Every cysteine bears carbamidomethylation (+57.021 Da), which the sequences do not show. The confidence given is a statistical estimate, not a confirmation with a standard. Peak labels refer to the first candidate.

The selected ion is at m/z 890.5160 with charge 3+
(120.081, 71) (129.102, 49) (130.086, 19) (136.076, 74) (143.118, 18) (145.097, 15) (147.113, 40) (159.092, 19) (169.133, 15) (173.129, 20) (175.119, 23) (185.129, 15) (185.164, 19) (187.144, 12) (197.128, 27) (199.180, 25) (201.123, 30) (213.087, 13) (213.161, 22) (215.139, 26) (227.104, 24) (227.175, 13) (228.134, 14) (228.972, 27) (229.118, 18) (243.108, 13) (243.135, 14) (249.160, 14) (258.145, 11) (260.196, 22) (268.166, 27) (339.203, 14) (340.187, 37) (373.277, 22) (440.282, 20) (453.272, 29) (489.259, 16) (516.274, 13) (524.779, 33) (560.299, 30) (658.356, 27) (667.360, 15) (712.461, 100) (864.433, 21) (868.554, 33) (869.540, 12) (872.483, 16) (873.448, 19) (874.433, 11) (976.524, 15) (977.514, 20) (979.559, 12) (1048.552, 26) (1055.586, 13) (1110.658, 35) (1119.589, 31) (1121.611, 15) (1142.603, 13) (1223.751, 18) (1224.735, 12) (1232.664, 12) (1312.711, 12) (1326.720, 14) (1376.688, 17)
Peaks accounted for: y1 +K 147.113, y2 +I 260.196, y3 +I 373.277, y3(2+) 187.144, y6 +PEI 712.461, y8 +GV 868.554, y10 +NQ 1110.658, y11 +L 1223.751, b7 864.433, b8 +L 977.514, b8(2+) 489.259, b9 +A 1048.552, b9(2+) 524.779, b10 +A 1119.589, b10(2+) 560.299, b11 +L 1232.664, b12(2+) +T 667.360, b18(2+) 979.559, y1-H2O 129.102, y1-NH3 130.086, b9-NH3(2+) 516.274, b10-CH4SO 1055.586, b12-H2O(2+) 658.356, internal VP-CO 169.133, internal LA 185.129, internal VL-CO 185.164, internal VP 197.128, internal LL-CO 199.180, internal VL 213.161, internal LT 215.139, internal PE 227.104, internal LL 227.175, internal LN 228.134, internal NQ 243.108, internal EI 243.135, internal PEI 340.187, internal PEII 453.272, Y immonium 136.076
Putative IDs:
* KP[Oxidation]VM[Oxidation]NYVLAALTLLNQGVPEIIIK (0.70)
* another sequence or form (0.30)
Observed mass: 2668.526 Da

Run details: Sample conditions: organism: Metallosphaera javensis; material: whole cells; treatment: none (host monoculture). Proteolysis was carried out with trypsin. Fragmentation: HCD; instrument: Orbitrap Exploris 480.